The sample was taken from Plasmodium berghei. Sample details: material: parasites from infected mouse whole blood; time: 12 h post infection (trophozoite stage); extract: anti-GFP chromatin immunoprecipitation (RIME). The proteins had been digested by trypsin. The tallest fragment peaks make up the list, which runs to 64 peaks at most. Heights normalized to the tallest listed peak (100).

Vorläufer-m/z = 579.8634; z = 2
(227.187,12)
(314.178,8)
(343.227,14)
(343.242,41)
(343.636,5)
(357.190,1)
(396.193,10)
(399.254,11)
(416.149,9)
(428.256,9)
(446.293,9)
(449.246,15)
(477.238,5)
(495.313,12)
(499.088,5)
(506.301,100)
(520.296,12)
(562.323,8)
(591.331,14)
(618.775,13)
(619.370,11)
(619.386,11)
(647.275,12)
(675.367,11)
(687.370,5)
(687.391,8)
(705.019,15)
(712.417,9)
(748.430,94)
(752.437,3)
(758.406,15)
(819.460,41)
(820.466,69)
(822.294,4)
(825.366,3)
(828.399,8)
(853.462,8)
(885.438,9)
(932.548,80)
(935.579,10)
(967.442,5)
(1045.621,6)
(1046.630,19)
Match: LIIAEIYPVK
Probability correct: 0.99
Modifications: none | Molecular formula: C57H95N11O14 | Precursor error: +5.4 ppm | Share of listed intensity explained: 44% | Bond coverage: 6 of 9
Annotated peaks: int AEIY at 477.24 | y4 at 506.30 | y5 at 619.39 | y6 at 748.43 | y7 at 819.46 | y8 at 932.55 | y9 at 1045.62